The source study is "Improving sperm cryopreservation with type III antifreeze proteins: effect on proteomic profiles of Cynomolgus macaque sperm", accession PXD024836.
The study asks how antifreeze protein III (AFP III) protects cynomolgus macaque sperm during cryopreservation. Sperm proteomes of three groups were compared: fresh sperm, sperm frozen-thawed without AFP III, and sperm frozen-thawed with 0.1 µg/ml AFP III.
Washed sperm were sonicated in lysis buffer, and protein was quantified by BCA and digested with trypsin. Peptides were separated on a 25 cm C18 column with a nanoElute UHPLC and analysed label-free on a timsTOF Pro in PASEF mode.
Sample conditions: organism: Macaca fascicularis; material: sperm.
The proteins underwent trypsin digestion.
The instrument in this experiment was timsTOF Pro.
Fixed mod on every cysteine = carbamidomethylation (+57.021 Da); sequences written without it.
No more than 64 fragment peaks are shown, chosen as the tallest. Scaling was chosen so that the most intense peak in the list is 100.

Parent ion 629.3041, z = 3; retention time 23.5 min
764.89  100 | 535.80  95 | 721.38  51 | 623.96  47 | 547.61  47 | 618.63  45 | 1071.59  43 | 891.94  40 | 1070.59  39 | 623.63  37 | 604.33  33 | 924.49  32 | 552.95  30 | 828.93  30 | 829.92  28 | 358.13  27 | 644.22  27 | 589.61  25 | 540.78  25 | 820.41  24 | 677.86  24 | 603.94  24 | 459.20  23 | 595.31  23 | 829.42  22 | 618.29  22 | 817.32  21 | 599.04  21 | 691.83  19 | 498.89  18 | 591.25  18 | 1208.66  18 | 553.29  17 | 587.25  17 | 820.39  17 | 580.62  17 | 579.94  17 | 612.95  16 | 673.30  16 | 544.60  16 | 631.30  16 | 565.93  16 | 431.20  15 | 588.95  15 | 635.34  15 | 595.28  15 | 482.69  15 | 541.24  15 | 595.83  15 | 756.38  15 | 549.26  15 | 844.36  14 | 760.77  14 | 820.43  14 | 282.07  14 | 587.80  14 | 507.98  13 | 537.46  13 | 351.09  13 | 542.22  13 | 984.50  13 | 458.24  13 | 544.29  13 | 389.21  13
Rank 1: DNQSSFHPERPISPFK - high, 90%
Modified residues: none; Calculated mass: 1884.9119 Da; Intensity explained: 43%; Bond coverage: 6 of 15; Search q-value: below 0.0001; Order not shown by the fragments: D1-N2, P8-K16
Interpreted peaks: 764.89 = y13++, 535.80 = y9++, 721.38 = y12++, 623.96 = prec-NH3+++ isotope, 1071.59 = y9 isotope, 1070.59 = y9, 623.63 = prec-NH3+++, 604.33 = y10++, 552.95 = y14+++, 828.93 = y14++, 358.13 = b3, 820.41 = y14-NH3++, 677.86 = y11++, 459.20 = internal SSFH, 595.31 = y10-H2O++, 591.25 = b10-NH3++, 756.38 = y13-NH3++